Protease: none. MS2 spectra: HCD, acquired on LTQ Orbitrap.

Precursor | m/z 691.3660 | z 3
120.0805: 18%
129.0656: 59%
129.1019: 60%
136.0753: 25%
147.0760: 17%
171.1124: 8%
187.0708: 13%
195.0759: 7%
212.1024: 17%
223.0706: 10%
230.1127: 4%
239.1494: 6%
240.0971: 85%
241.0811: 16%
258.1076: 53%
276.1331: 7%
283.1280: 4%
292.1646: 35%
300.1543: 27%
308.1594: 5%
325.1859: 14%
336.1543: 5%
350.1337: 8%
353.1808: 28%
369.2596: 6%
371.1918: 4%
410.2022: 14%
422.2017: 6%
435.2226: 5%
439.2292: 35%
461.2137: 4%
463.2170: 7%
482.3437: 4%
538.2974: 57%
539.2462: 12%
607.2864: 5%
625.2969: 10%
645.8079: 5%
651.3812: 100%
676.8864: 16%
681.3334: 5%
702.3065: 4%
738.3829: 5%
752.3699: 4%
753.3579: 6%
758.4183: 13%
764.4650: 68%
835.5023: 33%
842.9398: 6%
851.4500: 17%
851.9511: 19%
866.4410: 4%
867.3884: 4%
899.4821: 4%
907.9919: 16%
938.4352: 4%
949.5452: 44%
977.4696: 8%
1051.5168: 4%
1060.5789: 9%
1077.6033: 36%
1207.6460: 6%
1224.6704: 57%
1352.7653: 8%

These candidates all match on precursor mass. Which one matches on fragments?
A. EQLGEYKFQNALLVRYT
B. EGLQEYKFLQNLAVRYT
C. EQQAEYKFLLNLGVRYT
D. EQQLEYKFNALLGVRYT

A, peptide EQLGEYKFQNALLVRYT. Per candidate, the matched b and y ions number 16 for A, 10 for B, 5 for C and 5 for D.

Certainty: 99%
Peak identities:
y5: 651.3812
b2-18: 240.0971
y6: 764.4650
y10: 1224.6704
y4: 538.2974
b2: 258.1076
y8: 949.5452
y9: 1077.6033
int YK: 292.1646
y3: 439.2292
y7: 835.5023
b3-18: 353.1808
int LGE: 300.1543
Imm-Y: 136.0753
y14(2+)+i: 851.9511
Imm-F: 120.0805
y14(2+): 851.4500
y11(2+): 676.8864
b2-17: 241.0811
y15(2+): 907.9919
b4-18: 410.2022
y12(2+): 758.4183
int GE: 187.0708
b5-18: 539.2462
y9-17: 1060.5789
y11: 1352.7653
int GEY: 350.1337
b8-18: 977.4696
int LG: 171.1124
int LGEY: 463.2170
int FQ: 276.1331
y10-17: 1207.6460
y3-17: 422.2017
y14-17(2+): 842.9398
int LVR: 369.2596
b11-18(2+): 645.8079
y2: 283.1280
b6-18: 702.3065
y15-17(2+): 899.4821
int FQNA: 461.2137
b3: 371.1918
int LLVR: 482.3437
a2: 230.1127